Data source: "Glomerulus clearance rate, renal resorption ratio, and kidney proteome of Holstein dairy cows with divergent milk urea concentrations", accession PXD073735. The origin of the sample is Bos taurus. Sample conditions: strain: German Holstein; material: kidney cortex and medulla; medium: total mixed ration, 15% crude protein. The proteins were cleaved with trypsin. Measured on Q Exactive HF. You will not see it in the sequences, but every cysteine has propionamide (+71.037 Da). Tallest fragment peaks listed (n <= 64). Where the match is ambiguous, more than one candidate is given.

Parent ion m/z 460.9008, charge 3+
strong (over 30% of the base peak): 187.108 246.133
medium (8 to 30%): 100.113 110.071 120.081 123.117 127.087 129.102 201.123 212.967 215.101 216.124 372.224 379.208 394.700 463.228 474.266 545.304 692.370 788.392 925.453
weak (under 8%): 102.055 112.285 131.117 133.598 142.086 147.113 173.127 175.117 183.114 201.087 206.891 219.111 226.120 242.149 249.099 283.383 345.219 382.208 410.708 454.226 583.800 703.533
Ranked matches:
- DVLQHPTW[Dioxidation]PQK (strong, 85%)
PTMs: dioxidation on W8
Precursor mass error: -2.0 ppm
Backbone bonds with an ion: 5 of 10
From protein: Collagen type XVIII alpha 1 chain (COL18A1, F1N6W9)
Order not shown by the fragments: D1-V2, L3-Q4, P6-W8, P9-Q10
Ion assignments: [(110.071, "imm. H"), (129.102, "y1-H2O"), (147.113, "y1"), (187.108, "a2"), (215.101, "b2"), (372.224, "y3"), (379.208, "LQH internal"), (394.700, "y6(2+)"), (454.226, "y7-H2O(2+)"), (463.228, "y7(2+)"), (583.800, "y9(2+)"), (788.392, "y6"), (925.453, "y7")]